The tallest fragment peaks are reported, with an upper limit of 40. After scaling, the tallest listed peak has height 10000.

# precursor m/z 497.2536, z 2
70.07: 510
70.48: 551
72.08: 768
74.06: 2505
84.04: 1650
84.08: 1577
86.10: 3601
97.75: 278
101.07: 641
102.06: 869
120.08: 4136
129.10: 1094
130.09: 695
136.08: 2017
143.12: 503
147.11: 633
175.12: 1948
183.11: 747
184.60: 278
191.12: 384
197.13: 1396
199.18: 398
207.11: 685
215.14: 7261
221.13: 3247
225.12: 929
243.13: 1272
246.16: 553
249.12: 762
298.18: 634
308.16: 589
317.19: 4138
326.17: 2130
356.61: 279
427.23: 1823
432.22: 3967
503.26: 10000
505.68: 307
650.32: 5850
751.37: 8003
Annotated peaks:
* 74.06 = imm T
* 84.04 = imm E-H2O
* 86.10 = imm L/I
* 102.06 = a1
* 120.08 = imm F
* 175.12 = y1
* 215.14 = a2
* 221.13 = TF-CO internal
* 225.12 = b2-H2O
* 243.13 = b2
* 246.16 = y2
* 249.12 = TF internal
* 317.19 = y3
* 326.17 = b3-H2O
* 432.22 = y4
* 503.26 = y5
* 650.32 = y6
* 751.37 = y7
Proposed sequence: ELTFADAAR
Reliability: 99%
Modifications: none
Calculated mass: 992.4927 Da
Precursor error: -0.1 ppm
Intensity explained: 79%
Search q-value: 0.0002
Protein match: Periplasmic chaperone for outer membrane proteins SurA (SAMN05444388_11337, A0A1M5U7T8)
Position in protein: 339-347
Species: Flavobacterium johnsoniae
Stretches of unproven order: E1-L2

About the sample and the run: Sample: Flavobacterium johnsoniae. Experimental condition: strain: CJ1827 (streptomycin-resistant derivative of ATCC 17061); material: cell lysate; medium: Casitone Yeast Extract (CYE); extract: anti-GFP co-immunoprecipitation after DSSO cross-linking. The enzyme used for digestion was trypsin. Data were collected on Q Exactive Plus. Note that fragments of known charge are reported as if singly charged.